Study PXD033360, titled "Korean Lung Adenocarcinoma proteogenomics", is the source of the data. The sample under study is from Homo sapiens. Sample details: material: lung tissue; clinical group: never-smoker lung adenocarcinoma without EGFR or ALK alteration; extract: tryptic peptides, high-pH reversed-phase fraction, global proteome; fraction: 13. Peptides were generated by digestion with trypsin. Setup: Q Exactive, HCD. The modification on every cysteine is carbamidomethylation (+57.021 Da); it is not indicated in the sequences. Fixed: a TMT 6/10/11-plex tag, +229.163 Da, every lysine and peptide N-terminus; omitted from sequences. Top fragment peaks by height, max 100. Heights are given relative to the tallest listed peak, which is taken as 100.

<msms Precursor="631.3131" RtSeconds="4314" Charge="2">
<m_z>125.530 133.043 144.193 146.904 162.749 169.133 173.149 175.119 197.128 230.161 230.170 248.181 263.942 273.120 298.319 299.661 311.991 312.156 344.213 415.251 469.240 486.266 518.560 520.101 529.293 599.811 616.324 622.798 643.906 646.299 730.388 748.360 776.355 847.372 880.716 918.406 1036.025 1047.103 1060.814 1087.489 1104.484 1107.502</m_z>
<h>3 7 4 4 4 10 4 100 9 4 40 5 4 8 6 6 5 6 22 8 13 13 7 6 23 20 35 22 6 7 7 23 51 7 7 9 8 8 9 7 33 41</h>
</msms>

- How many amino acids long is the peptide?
  Peptide length = 9 residues.

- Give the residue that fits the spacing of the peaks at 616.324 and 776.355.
  A difference of 160.031 is observed; it matches cysteine (C) with carbamidomethylation, residue mass 160.031.

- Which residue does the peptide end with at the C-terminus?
  Arginine, R.

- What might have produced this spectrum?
  NANSCPVDR, 99%

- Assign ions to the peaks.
  m/z 175.119: y1
m/z 486.266: y4
m/z 646.299: y5
m/z 847.372: y7
m/z 918.406: y8
m/z 344.213: b1
m/z 415.251: b2
m/z 529.293: b3
m/z 616.324: b4
m/z 776.355: b5
m/z 273.120: y2-NH3
m/z 469.240: y4-NH3
m/z 748.360: a5
m/z 622.798: parent-NH3++
m/z 169.133: int(PV-CO)
m/z 197.128: int(PV)
m/z 312.156: int(PVD)
m/z 133.043: imm. C(cam)
m/z 230.170: tag ion